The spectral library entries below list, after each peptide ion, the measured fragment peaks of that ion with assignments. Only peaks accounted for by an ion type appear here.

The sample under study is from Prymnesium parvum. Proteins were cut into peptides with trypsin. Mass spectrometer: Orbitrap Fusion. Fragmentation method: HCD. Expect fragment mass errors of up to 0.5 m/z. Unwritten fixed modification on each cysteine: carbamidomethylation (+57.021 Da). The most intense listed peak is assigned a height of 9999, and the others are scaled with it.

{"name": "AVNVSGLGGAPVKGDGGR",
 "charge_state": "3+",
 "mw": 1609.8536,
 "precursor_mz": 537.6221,
 "data": [[143.1, 9999, "a2"], [171.1, 4145, "b2"], [175.2, 1251, "y1"], [214.1, 3391, "y2-H2O"], [232.1, 1051, "y2"], [272.1, 392, "y3-NH3"], [285.2, 4794, "b3"], [289.2, 3964, "y3"], [384.2, 845, "b4"], [393.3, 1092, "y8 2+"], [457.2, 625, "y10 2+"], [461.2, 1983, "y5"], [462.1, 756, "y5 13C"], [485.8, 671, "y11 2+"], [542.3, 408, "y12 2+"], [570.8, 647, "y13 2+"], [589.4, 1009, "y6"], [614.7, 5488, "y14 2+"], [688.3, 466, "y7"], [785.5, 4511, "y8"], [856.5, 466, "y9"], [913.5, 517, "y10"], [970.5, 2239, "y11"]]}
Probability: 99%

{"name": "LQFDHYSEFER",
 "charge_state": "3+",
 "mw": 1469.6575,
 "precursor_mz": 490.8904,
 "data": [[136.1, 6523, "imm Y"], [157.2, 1439, "y1-H2O"], [175.2, 6357, "y1"], [225.1, 2612, "b2-NH3"], [242.1, 9999, "b2"], [304.1, 988, "y2"], [451.4, 1257, "y3"], [484.3, 2832, "y7 2+"], [580.3, 1645, "y4"], [641.4, 4682, "b5"], [667.3, 7978, "y5"], [830.4, 7187, "y6"], [967.4, 1023, "y7"]]}
Probability: 99%